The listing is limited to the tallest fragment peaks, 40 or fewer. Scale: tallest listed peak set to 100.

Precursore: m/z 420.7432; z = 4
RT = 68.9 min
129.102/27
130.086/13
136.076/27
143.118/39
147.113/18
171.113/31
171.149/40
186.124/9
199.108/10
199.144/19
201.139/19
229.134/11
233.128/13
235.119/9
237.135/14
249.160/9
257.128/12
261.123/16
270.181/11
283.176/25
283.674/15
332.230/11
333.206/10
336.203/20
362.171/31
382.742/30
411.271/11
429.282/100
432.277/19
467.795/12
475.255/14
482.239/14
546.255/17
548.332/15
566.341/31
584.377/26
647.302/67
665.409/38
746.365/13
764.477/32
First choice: TPYLGDVAVVVHPGKK - confident, 99%
Error: +1.8 ppm
Intensity explained: 84%
Backbone bonds with an ion: 12 of 15
Protein match: Dihydropyrimidinase-related protein 5 (DPYSL5, Q9BPU6)
Taxon: Homo sapiens
Identified fragments:
129.102/27 = y1-H2O
130.086/13 = y1-NH3
136.076/27 = imm(Y)
143.118/39 = unknown
147.113/18 = y1
171.113/31 = a2
171.149/40 = internal-VV-CO
186.124/9 = internal-GK
199.108/10 = b2
199.144/19 = internal-VV
201.139/19 = unknown
229.134/11 = unknown
233.128/13 = internal-PY-CO
235.119/9 = internal-HP
237.135/14 = internal-VH
249.160/9 = unknown
257.128/12 = unknown
261.123/16 = internal-PY
270.181/11 = internal-VAV
283.176/25 = internal-PGK
283.674/15 = y5^2
332.230/11 = y3
333.206/10 = y6^2
336.203/20 = internal-VVH
362.171/31 = b3
382.742/30 = y7^2
411.271/11 = y4-H2O
429.282/100 = y4
432.277/19 = y8^2
467.795/12 = y9^2
475.255/14 = b4
482.239/14 = unknown
546.255/17 = internal-PYLGD
548.332/15 = unknown
566.341/31 = y5
584.377/26 = unknown
647.302/67 = b6
665.409/38 = y6
746.365/13 = b7
764.477/32 = y7

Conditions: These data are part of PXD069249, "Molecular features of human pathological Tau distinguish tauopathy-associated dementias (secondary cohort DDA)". The sample was taken from Homo sapiens. Enzymatic digestion was performed using trypsin. The fragmentation method was HCD, and the measurements were made on Q Exactive HF.